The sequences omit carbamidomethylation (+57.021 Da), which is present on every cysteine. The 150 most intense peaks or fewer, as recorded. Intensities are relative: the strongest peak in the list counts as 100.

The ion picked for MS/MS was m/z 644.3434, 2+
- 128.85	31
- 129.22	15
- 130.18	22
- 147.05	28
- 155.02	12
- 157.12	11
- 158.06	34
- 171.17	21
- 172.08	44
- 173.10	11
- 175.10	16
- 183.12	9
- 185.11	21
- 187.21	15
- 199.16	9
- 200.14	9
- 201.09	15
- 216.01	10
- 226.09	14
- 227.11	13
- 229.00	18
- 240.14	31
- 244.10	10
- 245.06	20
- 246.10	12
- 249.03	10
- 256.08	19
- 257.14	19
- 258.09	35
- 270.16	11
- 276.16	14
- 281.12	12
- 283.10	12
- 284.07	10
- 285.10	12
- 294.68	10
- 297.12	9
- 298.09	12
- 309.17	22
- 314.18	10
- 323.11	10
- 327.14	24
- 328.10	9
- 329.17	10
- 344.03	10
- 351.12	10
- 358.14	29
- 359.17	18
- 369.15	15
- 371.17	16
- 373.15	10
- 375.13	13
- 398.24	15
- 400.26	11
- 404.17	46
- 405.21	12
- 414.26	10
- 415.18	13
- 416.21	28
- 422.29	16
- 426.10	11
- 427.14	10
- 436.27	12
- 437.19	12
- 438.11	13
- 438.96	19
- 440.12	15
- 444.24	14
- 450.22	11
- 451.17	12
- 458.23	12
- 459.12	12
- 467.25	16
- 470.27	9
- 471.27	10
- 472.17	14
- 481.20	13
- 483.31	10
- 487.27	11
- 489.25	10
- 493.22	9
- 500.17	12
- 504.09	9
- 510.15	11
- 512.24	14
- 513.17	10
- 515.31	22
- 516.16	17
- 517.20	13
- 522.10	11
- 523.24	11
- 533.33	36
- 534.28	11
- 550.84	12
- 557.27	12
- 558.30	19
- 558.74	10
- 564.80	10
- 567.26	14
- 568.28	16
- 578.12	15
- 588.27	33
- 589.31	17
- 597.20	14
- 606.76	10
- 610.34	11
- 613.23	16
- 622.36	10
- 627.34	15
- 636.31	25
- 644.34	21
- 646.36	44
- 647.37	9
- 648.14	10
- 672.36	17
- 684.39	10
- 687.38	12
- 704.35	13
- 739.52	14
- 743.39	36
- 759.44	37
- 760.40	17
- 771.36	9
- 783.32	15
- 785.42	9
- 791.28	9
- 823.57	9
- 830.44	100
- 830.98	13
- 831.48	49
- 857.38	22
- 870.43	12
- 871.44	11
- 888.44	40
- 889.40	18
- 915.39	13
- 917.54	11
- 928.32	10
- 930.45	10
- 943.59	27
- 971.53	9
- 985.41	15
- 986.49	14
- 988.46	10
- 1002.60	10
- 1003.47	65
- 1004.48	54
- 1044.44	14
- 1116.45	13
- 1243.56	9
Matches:
1. GNIDEIIEKEK [99%]
Molecular formula: C55H94N14O21
Share of listed intensity explained: 20%
Bond coverage: 9 of 10
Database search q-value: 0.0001
Organism: Trichodesmium erythraeum
Neutral mass: 1286.672 Da
Residues whose order the peaks leave open: G1-N2
Assignments: y8 = 1003.47, y3 = 404.17, b2 = 172.08, y5 = 646.36, y7 = 888.44, y6 = 759.44, y4 = 533.33, y2-H2O = 258.09, y1 = 147.05, a3 = 257.14, y7 M+1 = 889.40, y6 M+1 = 760.40, y2 = 276.16, b3 = 285.10, b2-NH3 = 155.02, y3 M+1 = 405.21, y4 M+1 = 534.28, y5 M+1 = 647.37

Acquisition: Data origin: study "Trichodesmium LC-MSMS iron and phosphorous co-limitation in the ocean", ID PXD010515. The sample was sourced from Trichodesmium erythraeum IMS101. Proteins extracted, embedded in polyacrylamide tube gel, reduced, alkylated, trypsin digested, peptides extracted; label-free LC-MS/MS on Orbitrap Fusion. Sample conditions: strain: IMS101. Enzymatic digestion was performed using trypsin. Acquisition instrument: Orbitrap Fusion. Fragment tolerance: 0.5 m/z.